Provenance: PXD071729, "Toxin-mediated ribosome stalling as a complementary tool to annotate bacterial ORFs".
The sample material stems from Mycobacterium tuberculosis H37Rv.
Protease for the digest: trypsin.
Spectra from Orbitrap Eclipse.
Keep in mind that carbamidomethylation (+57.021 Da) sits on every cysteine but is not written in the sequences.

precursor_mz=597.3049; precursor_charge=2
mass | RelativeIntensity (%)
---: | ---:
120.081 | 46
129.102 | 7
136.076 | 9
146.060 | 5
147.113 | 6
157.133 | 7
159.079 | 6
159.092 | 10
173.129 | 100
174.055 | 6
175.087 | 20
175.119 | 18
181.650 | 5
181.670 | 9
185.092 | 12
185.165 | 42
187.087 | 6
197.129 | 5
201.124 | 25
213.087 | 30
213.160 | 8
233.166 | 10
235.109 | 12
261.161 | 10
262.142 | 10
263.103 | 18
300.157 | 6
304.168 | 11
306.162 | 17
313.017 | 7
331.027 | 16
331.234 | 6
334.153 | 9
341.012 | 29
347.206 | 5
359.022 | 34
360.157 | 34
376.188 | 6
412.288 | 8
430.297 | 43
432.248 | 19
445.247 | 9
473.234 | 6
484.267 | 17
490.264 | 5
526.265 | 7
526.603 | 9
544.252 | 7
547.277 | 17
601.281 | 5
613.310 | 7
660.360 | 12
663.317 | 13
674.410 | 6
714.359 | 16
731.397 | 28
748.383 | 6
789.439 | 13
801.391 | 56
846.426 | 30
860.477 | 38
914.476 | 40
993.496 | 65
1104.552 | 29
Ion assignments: {"y1 +K": 147.11, "y2 +D": 262.14, "y4 +GI": 432.25, "y5 +D": 547.28, "y6 +L": 660.36, "y7 +A": 731.40, "y8 +D": 846.43, "y9 +F": 993.50, "b2 +SI": 201.12, "y1-H2O": 129.10, "b9-H2O": 914.48, "a2": 173.13, "internal IF-CO": 233.17, "internal FD-CO": 235.11, "internal IF": 261.16, "internal FD": 263.10, "internal DAL": 300.16, "internal IFD": 376.19, "Imm-F": 120.08}
Candidates, best first:
1) SIFDALDGIDK (0.99)
Modifications: none
Molecular formula: C53H84N12O19
Precursor error: -1.9 ppm
Probably mixed in: FWADLTEALK/2 at m/z 597.31, with y3 331.23, y6 674.41, y7 789.44, y8 860.48